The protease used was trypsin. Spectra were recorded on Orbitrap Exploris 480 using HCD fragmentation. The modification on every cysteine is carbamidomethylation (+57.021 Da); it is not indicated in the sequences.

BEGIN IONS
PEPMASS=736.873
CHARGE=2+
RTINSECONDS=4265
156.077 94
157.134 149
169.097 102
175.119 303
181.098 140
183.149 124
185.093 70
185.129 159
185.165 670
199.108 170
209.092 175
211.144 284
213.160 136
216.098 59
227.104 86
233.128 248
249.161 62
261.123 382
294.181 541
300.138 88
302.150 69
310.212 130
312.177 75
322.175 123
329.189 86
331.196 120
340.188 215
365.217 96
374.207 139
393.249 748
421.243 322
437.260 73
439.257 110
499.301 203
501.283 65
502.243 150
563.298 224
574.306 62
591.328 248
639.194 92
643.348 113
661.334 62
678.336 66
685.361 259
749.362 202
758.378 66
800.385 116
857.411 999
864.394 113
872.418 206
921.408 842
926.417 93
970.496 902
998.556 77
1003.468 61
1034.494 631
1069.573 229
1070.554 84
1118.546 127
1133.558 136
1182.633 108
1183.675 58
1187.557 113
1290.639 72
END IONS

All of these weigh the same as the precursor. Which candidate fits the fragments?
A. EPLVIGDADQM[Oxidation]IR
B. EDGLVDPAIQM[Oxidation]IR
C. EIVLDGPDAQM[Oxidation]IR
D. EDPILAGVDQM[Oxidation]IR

Option A.

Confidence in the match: 99%
Peak labels: {"y1": 175.12, "a2": 199.11, "b2-H2O": 209.09, "b2": 227.10, "internal-PLV": 310.21, "b3-H2O": 322.18, "b3": 340.19, "b4-H2O": 421.24, "b4": 439.26, "y4-CH4SO": 499.30, "y4": 563.30, "y5": 678.34, "y6-CH4SO": 685.36, "y6": 749.36, "y7-CH4SO": 800.39, "y8-CH4SO": 857.41, "y7": 864.39, "y8": 921.41, "y9-CH4SO": 970.50, "y9": 1034.49, "y10": 1133.56}